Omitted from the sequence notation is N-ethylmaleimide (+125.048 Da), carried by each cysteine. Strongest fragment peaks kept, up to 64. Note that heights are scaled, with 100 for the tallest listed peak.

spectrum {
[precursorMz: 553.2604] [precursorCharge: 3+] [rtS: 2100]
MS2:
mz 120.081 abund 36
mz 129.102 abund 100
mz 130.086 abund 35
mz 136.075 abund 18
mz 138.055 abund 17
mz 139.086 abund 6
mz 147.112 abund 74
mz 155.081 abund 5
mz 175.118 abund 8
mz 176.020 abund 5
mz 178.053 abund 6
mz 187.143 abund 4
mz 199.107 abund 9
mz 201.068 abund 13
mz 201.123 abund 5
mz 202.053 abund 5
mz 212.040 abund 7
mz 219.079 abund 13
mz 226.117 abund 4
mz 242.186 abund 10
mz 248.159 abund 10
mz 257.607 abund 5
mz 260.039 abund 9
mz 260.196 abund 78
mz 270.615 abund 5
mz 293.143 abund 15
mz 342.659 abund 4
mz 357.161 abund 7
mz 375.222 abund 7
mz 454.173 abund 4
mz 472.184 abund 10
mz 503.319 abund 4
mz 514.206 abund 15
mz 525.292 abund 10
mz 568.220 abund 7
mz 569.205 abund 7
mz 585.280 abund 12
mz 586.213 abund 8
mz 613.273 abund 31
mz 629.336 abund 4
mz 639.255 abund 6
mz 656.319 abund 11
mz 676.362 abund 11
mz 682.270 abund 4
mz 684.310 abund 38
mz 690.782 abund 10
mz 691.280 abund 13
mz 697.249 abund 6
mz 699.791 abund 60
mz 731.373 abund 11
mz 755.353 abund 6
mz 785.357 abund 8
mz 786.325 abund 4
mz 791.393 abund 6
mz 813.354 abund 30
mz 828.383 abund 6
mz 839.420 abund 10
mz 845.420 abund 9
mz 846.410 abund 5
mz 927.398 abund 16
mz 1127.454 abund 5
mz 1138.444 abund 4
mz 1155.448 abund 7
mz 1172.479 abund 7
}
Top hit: CREVAENCKDIK [high, 99%]
Calculated monoisotopic mass: 1656.7600 Da | Error: -0.4 ppm | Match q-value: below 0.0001 | Protein match: Isocitrate dehydrogenase [NAD] subunit alpha, mitochondrial (Idh3a, Q99NA5) | Protein's organism: Rattus norvegicus | Observed mass: 1656.759 Da | Order not shown by the fragments: C1-E3
Marked peaks: y1-H2O = 129.102; y1-NH3 = 130.086; y1 = 147.112; a1 = 201.068; y2-H2O = 242.186; b3 2+ = 257.607; y2 = 260.196; b5 2+ = 342.659; internal-CK = 357.161; y3 = 375.222; internal-CKD = 472.184; y4 = 503.319; b3 = 514.206; a4 = 585.280; b4 = 613.273; a5 = 656.319; b5 = 684.310; b10-H2O 2+ = 690.782; b10-NH3 2+ = 691.280; b10 2+ = 699.791; y5 = 731.373; a6 = 785.357; b6 = 813.354; y6-NH3 = 828.383; y6 = 845.420; b7 = 927.398; a8 = 1127.454; b8 = 1155.448

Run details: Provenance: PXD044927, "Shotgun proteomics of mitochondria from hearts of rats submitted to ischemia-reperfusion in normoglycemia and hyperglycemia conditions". Organism: Rattus norvegicus. Conditions of this sample: material: cardiac mitochondria; treatment: ex vivo ischemia-reperfusion; medium: hyperglycemic Krebs-Henseleit buffer. Proteolysis was carried out with trypsin. The instrument was Q Exactive HF.